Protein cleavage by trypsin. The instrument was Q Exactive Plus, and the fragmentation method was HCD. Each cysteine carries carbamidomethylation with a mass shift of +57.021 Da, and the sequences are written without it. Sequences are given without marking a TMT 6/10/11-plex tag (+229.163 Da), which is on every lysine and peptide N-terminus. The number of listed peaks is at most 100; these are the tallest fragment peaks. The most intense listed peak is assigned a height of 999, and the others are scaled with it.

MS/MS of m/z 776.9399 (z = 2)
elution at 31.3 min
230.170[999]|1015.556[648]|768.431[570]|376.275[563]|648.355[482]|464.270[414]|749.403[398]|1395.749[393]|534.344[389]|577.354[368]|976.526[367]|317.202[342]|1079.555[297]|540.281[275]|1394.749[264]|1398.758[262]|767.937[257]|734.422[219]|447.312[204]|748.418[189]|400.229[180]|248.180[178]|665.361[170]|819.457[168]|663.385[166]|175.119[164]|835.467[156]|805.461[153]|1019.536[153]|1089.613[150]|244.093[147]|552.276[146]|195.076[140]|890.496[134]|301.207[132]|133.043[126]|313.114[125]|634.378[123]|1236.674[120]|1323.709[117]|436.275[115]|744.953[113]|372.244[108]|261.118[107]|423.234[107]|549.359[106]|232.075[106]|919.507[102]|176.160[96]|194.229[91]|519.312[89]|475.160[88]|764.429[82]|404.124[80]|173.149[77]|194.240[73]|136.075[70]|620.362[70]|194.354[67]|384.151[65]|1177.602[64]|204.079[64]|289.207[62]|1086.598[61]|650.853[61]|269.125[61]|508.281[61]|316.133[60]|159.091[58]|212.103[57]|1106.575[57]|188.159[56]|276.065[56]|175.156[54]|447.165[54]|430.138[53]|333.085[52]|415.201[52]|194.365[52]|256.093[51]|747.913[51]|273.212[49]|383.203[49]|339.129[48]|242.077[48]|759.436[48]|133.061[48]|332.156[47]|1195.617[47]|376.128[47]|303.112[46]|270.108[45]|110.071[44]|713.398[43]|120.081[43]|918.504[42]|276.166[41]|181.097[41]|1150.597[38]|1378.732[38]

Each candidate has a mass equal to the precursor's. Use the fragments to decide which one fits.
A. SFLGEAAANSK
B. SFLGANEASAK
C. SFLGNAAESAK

Answer: C
How many b and y ions match? 10 for A, 16 for B and 20 for C.

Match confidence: 0.99
Ion assignments: Imm-F (120.081); cleaved tag (230.170); a1 (289.207); b1 (317.202); y1 (376.275); a2 (436.275); y2 (447.312); b2 (464.270); y3 (534.344); a3 (549.359); b3 (577.354); b4 (634.378); y4 (663.385); y5 (734.422); b5 (748.418); precursor-H2O++ (767.937); precursor-NH3++ (768.431); y6 (805.461); b6 (819.457); b7 (890.496); y7 (919.507); y8 (976.526); b8 (1019.536); y9 (1089.613); b9 (1106.575); b10 (1177.602); y10 (1236.674)